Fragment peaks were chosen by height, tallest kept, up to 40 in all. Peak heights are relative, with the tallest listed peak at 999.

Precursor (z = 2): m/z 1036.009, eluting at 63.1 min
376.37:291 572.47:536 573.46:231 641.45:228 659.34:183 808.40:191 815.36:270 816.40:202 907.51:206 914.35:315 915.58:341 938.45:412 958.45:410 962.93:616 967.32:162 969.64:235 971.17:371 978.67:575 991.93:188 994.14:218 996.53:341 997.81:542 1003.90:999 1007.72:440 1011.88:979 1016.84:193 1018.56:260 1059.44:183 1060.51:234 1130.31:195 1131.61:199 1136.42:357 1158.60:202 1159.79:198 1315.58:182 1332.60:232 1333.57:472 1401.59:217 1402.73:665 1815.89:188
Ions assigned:
y_1 +K[+229.1629]	376.37
y_3 +PV	572.47
b_3 +[+229.1629]-EWN	659.34
b_5 +GV	815.36
b_6 +V	914.35
b_8 +SE	1130.31
b_10 +SD	1332.60
y_8-H3PO4	1059.44
y_9-H3PO4	1158.60
y_13-H3PO4++	808.40
b_10-NH3	1315.58
b_11-H3PO4	1401.59
y_4-H3PO4 or b_3-H2O	641.45
y_3 isotope	573.46
Sequence: [+229.1629]-EWNGVVSESDS[+79.9663]PVK[+229.1629], very high
Modifications: a TMT 6/10/11-plex tag on the N-terminus, phosphorylation on S11 and a TMT 6/10/11-plex tag on K14
Formula: C82[13C]8H142N19[15N]2O32P
Matched intensity: 26%
Bond coverage: 7 of 13
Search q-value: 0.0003
Organism: Homo sapiens
Measured neutral mass: 2070.003 Da

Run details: Material from Homo sapiens was analysed. Experimental condition: strain: HEK293T; material: cells; extract: phosphopeptide enrichment (Fe-NTA); fraction: 4. Protein digestion was performed with trypsin. Spectra were acquired by CID fragmentation; the instrument was Orbitrap Fusion Lumos. Fragment masses are of low resolution, good to about 0.5 m/z.